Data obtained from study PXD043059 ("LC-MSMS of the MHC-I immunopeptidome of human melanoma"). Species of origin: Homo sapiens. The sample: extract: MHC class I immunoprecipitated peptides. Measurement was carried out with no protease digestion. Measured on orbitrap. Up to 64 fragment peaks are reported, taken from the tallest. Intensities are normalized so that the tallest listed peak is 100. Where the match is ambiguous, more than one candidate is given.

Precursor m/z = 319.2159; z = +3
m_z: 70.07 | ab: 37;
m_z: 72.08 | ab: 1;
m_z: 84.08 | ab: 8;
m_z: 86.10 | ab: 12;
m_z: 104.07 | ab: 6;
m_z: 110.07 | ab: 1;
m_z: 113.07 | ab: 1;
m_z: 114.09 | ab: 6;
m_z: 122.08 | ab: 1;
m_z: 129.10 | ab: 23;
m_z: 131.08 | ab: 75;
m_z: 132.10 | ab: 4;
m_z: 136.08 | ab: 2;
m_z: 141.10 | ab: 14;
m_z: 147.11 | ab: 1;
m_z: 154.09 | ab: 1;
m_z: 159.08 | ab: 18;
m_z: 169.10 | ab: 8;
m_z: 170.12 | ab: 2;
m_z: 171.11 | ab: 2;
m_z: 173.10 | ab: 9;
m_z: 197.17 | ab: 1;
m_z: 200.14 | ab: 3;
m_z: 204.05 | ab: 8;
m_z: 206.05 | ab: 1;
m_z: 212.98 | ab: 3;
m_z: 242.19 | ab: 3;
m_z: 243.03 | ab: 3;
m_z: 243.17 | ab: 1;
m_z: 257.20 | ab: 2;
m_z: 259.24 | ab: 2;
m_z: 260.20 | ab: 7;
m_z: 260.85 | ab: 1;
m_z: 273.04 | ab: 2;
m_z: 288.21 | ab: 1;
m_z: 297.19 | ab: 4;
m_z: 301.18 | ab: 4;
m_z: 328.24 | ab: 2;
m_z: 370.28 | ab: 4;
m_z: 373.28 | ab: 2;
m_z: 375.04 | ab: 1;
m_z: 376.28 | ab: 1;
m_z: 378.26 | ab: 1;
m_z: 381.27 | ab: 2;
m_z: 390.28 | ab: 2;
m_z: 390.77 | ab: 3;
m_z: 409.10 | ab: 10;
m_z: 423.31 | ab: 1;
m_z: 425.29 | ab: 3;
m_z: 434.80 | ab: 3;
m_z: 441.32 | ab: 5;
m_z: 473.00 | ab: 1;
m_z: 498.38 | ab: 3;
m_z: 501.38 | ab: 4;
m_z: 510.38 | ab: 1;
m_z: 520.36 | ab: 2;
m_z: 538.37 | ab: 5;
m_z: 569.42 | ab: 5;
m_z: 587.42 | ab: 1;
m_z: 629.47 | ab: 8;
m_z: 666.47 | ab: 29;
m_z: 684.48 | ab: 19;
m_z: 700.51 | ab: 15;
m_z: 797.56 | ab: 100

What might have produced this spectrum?
1) SAPAKKIKL: secure

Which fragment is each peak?
797.56 [y7], 131.08 [a2], 70.07 [immonium P], 666.47 [internal PAKKIK], 159.08 [b2], 700.51 [y6], 141.10 [internal AP-28], 86.10 [immonium L/I], 84.08 [immonium K-17], 629.47 [y5], 169.10 [internal AP], 260.20 [y2], 114.09 [y1-18], 441.32 [internal AKKI], 538.37 [internal PAKKI], 370.28 [internal KKI], 132.10 [y1], 501.38 [y4], 297.19 [internal PAK], 498.38 [internal KKIK], 434.80 [y8^2], 242.19 [y2-18], 425.29 [internal PAKK], 200.14 [internal AK], 390.77 [y7-17^2], 373.28 [y3], 328.24 [internal AKK], 257.20 [internal KK], 243.17 [y2-17]

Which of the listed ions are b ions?
b2.

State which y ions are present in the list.
y1, y2, y3, y4, y5, y6, y7 and y8.

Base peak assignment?
It is y7 at m/z 797.56: the last 7 residues (PAKKIKL), charge 1+.